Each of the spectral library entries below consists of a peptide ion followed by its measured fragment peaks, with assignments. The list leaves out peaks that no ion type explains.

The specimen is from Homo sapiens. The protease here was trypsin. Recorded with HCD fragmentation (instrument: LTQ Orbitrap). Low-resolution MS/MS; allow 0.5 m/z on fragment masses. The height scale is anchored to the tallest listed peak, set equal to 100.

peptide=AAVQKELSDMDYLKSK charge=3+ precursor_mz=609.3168
234.2|50% y2
242.2|92% b3
362.2|42% y3
475.2|62% y4
627.4|71% b6
729.0|67% y12(2+)
753.5|87% y6
842.4|100% y14(2+)
Confidence in the match: firm, 98%

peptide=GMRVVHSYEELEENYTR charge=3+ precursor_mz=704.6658
223.1|28% b4(2+)
272.1|44% b5(2+)
327.2|46% b3-H2O
340.7|57% b6(2+)
345.1|28% b3
384.2|100% b7(2+)
439.2|25% y3
457.2|23% b8-NH3(2+) or b8-H2O(2+)
465.7|29% b8(2+)
515.3|29% a5
530.3|70% b9(2+)
536.3|19% y4-NH3
543.3|53% b5
553.3|43% y4
594.8|38% b10(2+)
651.2|20% b11(2+)
680.3|55% b6
681.4|21% b6 isotope
682.3|70% y5
683.3|31% y5 isotope
767.4|27% b7
811.4|83% y6
812.4|44% y6 isotope
924.4|73% y7
925.4|27% y7 isotope
1053.5|55% y8
1054.5|36% y8 isotope
1165.5|23% y9-NH3
1182.5|60% y9
1183.6|30% y9 isotope
1345.5|30% y10
1346.6|29% y10 isotope
Confidence in the match: firm, 99%

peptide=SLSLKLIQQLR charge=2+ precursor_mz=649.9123
201.2|21% b2
288.1|35% y2 or b3
544.3|36% y4
640.4|25% y5-NH3
642.5|32% b6
657.4|38% y5
737.6|24% b7-H2O
755.6|20% b7
770.6|53% y6
898.6|100% y7
899.7|51% y7 isotope
1011.8|37% y8
1012.8|23% y8 isotope
1098.9|39% y9
Confidence in the match: firm, 99%